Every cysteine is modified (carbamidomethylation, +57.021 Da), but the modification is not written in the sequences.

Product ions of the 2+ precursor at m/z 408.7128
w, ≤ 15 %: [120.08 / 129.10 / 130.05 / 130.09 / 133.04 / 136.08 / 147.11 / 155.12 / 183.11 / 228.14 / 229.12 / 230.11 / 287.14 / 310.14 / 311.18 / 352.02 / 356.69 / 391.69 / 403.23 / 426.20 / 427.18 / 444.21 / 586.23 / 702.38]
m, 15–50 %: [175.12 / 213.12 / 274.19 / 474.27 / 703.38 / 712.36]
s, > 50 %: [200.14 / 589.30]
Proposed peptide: NLDAEVR (confidence 99%)
Molecular formula: C33H57N11O13; Share of listed intensity explained: 53%; From protein: 5-methyltetrahydropteroyltriglutamate--homocysteine S-methyltransferase (AO090023000837, Q2UGH7); Position in protein: 351-357; Protein's organism: Aspergillus oryzae; Observed mass: 815.411 Da; Order not fixed by the main ion series: none
Fragment annotation: y1 at 175.12 | a2 at 200.14 | b2 at 228.14 | y4-NH3++ at 229.12 | y2 at 274.19 | y3 at 403.23 | y4 at 474.27 | y5 at 589.30 | y6 at 702.38

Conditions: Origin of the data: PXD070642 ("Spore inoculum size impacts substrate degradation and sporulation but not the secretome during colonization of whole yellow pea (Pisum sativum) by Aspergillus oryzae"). The study's record names Lathyrus oleraceus and Aspergillus oryzae RIB40. Experimental condition: material: aqueous extract of colonized pea; time: 7 days; medium: whole yellow pea (solid-state fermentation). Digest: trypsin. MS/MS acquired on Orbitrap Exploris 480.